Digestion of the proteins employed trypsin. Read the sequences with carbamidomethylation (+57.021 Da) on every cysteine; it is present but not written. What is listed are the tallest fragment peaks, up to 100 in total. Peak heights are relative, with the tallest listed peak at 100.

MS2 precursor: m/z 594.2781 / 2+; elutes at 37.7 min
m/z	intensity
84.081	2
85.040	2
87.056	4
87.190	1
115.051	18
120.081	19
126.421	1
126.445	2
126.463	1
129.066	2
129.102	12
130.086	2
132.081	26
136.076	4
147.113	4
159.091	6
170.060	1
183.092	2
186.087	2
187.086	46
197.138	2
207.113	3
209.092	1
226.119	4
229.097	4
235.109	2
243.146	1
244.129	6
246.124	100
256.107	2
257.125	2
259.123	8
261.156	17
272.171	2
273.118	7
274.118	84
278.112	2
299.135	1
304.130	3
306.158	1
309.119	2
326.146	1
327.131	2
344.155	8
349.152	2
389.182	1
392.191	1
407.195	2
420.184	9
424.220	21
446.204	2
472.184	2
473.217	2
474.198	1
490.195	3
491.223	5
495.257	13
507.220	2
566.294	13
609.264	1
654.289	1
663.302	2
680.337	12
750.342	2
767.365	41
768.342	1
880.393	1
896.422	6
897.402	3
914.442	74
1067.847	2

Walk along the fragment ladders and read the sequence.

The neutral mass calculated from the precursor m/z 594.2781 and charge 2+ is 1186.542 Da.

y ions, from the C-terminus, starting at water plus a proton (19.018):
y1 147.113: +128.095 = K
y2 261.156: +114.043 = N
y3 424.220: +163.064 = Y
y4 495.257: +71.037 = A
y5 566.294: +71.037 = A
y6 680.337: +114.043 = N
y7 767.365: +87.028 = S
y8 914.442: +147.077 = F
What remains between the final y ion and the whole peptide (MH+)? 273.11 = maybe C(+57.02) + L/I, or S + W; order not shown

Partial sequence: [gap 273.11]FSNAAYNK.

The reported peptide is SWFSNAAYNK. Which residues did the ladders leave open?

273.11 Da is SW, whose residues add up to 273.111.
Whole peptide: calculated 1186.541 Da, measured 1186.542.

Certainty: firm, 99%
Identified fragments:
147.113 → y1 +K
261.156 → y2 +N
424.220 → y3 +Y
495.257 → y4 +A
566.294 → y5 +A
680.337 → y6 +N
767.365 → y7 +S
914.442 → y8 +F
274.118 → b2 +SW
129.102 → y1-H2O
130.086 → y1-NH3
243.146 → y2-H2O
244.129 → y2-NH3
407.195 → y3-NH3
750.342 → y7-NH3
896.422 → y8-H2O
256.107 → b2-H2O
246.124 → a2
186.087 → int. NA
207.113 → int. FS-CO
235.109 → int. FS
257.125 → int. NAA
273.118 → int. SNA
278.112 → int. YN
344.155 → int. SNAA
349.152 → int. FSN
84.081 → K-NH3 immonium
87.056 → N immonium
120.081 → F immonium
136.076 → Y immonium
159.091 → W immonium